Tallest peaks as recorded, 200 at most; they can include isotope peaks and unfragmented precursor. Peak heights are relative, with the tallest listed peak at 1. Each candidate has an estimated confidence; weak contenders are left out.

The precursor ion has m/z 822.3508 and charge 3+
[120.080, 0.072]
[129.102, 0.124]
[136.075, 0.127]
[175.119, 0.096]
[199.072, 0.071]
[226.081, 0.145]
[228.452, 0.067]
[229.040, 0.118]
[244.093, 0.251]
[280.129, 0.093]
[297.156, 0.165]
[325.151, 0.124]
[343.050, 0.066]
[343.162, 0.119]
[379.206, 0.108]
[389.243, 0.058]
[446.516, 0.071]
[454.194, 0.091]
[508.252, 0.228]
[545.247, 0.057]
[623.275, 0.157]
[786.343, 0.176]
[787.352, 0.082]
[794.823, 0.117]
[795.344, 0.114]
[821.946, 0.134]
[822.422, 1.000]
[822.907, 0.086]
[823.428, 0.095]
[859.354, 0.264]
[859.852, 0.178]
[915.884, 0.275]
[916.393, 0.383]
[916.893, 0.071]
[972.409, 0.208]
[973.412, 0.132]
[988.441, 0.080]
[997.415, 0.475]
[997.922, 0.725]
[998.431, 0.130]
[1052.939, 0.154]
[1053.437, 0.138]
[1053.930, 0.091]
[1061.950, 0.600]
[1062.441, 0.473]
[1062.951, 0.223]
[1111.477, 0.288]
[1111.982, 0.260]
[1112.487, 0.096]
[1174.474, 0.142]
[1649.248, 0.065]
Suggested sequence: ENVEYIEREESDGEYDEFGR, confident, 99%
Formula: C104H149N27O43 | Calculated mass: 2464.0303 Da | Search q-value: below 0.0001 | Protein: Zinc finger Ran-binding domain-containing protein 2 (ZRANB2, O95218) | Position in protein: 110-129 | Neutral mass: 2464.031 Da
Peaks accounted for: 175.119: y1 | 379.206: y3 | 508.252: y4 | 623.275: y5 | 786.343: y6 | 972.409: y8 | 1174.474: y10 | 794.823: y13++ | 859.354: y14++ | 915.884: y15++ | 997.415: y16++ | 1061.950: y17++ | 1111.477: y18++ | 244.093: b2 | 343.162: b3 | 1052.939: y17-H2O++ | 226.081: b2-H2O | 325.151: b3-H2O | 454.194: b4-H2O | 120.080: imm(F) | 136.075: imm(Y) | 787.352: y6 iso1 | 859.852: y14++ iso1 | 916.393: y15++ iso1 | 916.893: y15++ iso2 | 973.412: y8 iso1 | 997.922: y16++ iso1 | 998.431: y16++ iso2 | 1053.437: y17-H2O++ iso1 | 1053.930: y17-H2O++ iso2 | 1111.982: y18++ iso1 | 1112.487: y18++ iso2

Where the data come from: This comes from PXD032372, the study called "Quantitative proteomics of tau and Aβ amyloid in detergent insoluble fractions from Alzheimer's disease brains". The sample was taken from Homo sapiens. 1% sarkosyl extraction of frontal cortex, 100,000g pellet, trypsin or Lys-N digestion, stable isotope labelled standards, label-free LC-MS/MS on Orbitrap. The enzyme used for digestion was trypsin. MS2 spectra: HCD, acquired on Orbitrap Eclipse.